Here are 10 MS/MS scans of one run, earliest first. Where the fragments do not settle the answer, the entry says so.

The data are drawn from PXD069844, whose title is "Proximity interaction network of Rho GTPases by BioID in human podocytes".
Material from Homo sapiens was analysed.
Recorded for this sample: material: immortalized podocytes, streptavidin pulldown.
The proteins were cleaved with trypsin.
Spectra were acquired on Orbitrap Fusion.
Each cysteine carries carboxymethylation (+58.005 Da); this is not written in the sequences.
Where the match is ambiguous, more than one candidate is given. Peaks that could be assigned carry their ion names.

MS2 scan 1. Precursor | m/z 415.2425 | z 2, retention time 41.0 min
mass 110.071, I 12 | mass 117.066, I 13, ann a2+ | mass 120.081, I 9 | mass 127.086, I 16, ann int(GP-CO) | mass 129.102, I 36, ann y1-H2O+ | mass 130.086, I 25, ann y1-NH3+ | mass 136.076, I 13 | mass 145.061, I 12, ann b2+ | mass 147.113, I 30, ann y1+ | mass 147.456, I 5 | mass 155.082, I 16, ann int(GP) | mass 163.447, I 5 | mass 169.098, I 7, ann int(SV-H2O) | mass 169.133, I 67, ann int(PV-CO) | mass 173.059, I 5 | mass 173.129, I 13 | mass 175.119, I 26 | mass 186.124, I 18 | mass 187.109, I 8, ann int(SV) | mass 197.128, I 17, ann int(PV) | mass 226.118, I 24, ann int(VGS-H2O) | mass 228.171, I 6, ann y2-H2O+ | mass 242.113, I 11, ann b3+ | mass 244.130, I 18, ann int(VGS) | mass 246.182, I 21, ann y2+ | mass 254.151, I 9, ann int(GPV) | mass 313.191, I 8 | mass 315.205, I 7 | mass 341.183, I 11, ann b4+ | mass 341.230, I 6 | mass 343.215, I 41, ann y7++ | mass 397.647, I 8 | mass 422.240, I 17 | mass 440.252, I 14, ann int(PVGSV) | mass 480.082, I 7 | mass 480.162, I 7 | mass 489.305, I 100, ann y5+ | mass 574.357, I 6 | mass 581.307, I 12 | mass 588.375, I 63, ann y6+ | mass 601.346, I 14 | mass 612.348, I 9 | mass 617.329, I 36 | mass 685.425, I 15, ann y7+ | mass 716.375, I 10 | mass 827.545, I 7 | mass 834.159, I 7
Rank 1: SGPVGSVVK, probability 99%

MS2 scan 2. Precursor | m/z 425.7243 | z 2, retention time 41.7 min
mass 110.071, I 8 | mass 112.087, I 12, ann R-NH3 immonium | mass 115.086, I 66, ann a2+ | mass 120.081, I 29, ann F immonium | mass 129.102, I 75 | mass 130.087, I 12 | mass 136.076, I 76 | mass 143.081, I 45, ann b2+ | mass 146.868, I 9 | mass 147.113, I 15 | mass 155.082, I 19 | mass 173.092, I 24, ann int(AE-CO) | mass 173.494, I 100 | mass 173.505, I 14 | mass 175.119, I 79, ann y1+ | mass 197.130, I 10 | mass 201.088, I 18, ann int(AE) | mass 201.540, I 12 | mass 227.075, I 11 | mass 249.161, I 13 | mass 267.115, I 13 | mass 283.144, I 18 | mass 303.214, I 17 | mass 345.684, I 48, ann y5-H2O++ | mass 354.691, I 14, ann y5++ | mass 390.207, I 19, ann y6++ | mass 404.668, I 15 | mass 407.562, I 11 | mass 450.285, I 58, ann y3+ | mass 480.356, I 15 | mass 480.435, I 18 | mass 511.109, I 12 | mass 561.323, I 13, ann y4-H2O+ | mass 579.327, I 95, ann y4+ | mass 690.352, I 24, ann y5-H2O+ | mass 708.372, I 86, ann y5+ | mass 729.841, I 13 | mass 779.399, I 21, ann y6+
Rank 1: AAEEKFR, probability 95%

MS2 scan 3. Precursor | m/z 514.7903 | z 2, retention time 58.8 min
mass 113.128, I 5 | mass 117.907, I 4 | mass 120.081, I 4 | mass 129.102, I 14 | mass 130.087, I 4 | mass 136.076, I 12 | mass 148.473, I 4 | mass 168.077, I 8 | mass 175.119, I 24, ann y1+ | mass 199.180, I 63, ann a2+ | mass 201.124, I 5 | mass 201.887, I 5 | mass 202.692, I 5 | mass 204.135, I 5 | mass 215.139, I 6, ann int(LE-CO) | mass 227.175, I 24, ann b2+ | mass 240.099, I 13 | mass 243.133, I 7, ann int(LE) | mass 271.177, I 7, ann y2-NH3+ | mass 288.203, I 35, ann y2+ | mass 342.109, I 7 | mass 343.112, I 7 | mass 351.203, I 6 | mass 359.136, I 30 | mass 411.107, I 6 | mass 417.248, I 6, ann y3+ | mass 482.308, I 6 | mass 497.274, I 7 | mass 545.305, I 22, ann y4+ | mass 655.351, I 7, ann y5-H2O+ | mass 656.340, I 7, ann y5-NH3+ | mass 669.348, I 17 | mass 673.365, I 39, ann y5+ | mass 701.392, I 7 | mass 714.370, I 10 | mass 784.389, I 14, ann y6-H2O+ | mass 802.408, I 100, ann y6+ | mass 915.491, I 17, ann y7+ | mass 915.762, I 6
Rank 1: LLEQQELR, probability 99%

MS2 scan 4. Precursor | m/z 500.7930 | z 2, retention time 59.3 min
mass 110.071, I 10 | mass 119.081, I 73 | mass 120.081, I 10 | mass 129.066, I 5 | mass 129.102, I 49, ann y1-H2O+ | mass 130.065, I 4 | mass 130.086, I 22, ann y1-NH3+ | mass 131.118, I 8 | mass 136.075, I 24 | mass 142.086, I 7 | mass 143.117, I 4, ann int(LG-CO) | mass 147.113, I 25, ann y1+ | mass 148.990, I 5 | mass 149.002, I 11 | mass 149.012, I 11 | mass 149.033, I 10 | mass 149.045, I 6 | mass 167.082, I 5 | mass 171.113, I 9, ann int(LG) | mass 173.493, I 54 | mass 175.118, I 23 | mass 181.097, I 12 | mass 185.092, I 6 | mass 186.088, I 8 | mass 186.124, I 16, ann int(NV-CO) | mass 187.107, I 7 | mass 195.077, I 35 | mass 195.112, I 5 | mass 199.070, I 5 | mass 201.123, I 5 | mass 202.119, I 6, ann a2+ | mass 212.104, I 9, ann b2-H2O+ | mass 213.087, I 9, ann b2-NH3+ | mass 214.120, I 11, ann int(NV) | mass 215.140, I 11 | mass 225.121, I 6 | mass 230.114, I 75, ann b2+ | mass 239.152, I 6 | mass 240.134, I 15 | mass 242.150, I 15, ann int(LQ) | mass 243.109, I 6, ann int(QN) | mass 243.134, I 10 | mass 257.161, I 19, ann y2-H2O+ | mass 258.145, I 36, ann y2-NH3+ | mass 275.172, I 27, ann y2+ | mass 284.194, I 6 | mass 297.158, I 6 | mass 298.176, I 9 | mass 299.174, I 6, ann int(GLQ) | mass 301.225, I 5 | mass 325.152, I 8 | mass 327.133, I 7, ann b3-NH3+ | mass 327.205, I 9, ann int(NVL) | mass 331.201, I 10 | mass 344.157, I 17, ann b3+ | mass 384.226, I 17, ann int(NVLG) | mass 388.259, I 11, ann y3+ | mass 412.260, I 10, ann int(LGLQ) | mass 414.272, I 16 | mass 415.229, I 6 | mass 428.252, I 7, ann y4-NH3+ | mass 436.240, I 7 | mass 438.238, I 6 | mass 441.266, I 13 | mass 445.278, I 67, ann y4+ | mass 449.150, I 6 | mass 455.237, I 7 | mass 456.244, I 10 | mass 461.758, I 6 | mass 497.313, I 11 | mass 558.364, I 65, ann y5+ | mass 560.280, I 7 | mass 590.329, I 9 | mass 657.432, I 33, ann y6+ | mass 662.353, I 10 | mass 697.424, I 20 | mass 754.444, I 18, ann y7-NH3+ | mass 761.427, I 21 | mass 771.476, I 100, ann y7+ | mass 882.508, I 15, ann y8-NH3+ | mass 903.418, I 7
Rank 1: TQNVLGLQK, probability 99%

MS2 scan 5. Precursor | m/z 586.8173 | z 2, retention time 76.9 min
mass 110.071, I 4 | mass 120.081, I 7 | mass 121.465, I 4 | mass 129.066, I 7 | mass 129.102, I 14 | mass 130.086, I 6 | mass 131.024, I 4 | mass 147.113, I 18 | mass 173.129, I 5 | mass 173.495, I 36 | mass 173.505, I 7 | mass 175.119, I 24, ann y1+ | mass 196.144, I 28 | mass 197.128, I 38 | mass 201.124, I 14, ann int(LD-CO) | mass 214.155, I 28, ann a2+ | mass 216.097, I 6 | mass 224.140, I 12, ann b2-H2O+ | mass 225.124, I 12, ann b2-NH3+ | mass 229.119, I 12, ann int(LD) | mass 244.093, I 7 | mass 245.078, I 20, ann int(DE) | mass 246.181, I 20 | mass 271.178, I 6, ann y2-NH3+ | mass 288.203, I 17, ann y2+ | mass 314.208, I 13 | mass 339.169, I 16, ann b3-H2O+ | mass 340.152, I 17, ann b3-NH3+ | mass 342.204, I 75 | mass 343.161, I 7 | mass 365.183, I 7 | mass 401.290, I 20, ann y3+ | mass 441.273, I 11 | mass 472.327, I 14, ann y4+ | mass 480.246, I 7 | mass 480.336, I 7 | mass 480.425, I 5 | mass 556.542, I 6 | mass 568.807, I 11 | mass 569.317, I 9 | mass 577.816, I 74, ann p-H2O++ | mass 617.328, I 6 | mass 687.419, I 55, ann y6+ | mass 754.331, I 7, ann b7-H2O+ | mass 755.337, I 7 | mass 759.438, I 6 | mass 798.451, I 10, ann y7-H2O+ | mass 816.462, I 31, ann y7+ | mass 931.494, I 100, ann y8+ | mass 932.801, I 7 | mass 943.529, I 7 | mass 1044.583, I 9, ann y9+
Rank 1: QLDETNALLR, probability 99%

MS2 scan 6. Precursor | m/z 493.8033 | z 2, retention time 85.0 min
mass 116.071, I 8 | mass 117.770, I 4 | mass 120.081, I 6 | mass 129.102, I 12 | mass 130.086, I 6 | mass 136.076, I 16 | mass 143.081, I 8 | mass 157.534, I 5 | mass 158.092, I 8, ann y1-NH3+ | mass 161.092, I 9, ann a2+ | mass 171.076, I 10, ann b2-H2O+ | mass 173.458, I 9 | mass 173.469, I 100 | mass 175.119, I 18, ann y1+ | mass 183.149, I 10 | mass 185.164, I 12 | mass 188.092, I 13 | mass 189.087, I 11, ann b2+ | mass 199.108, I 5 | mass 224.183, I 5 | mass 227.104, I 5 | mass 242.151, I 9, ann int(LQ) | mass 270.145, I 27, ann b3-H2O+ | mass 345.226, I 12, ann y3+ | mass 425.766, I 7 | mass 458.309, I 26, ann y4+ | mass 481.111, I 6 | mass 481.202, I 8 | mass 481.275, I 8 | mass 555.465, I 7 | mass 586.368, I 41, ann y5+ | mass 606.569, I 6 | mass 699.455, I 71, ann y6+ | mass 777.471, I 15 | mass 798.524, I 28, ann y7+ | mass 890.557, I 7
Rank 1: STVLQLGIR, probability 99%

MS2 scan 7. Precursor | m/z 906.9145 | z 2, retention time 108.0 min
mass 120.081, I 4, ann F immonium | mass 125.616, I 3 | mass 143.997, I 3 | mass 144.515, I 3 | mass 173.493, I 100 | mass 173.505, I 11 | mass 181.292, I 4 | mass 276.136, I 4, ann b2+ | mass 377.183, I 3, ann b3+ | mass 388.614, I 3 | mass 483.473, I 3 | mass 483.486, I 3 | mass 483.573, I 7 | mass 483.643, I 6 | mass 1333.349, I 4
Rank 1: FQTFVQDAESNPLCR, probability 60%

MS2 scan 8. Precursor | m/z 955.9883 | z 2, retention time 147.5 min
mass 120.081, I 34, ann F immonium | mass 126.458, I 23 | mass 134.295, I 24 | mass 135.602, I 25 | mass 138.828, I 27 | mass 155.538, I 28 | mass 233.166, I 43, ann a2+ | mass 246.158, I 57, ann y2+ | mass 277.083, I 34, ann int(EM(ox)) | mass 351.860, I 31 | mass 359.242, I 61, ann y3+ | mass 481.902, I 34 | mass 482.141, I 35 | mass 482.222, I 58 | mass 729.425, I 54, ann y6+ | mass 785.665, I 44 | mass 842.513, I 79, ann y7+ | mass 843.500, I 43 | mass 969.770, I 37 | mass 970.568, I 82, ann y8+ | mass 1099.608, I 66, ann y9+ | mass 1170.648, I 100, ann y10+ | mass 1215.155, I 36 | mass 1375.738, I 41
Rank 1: LFEM(ox)GFAEQLQEIIAR, probability 90%

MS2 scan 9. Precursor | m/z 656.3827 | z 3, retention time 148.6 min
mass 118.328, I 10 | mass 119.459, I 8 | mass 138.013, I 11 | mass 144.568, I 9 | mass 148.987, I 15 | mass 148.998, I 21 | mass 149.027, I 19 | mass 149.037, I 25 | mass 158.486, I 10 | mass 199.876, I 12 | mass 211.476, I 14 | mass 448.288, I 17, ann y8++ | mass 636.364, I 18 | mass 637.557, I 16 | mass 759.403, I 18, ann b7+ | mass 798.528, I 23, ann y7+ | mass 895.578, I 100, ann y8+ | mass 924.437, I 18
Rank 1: TPVFSNIEALPANLLLVR, probability 60%

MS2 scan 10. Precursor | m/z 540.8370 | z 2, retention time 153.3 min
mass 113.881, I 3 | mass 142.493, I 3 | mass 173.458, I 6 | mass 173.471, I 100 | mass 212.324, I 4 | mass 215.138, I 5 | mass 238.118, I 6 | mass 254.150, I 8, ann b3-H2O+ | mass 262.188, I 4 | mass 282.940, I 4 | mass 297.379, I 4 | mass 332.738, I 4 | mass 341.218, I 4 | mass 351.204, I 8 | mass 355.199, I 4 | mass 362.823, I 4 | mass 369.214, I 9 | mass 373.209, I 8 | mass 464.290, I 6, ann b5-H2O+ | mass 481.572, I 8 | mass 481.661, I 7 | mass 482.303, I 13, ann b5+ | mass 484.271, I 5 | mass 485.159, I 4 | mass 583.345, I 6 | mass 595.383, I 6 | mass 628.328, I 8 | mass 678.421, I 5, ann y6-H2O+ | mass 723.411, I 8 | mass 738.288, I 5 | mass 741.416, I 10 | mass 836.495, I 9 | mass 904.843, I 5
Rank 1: SAILPEPLLK, probability 60%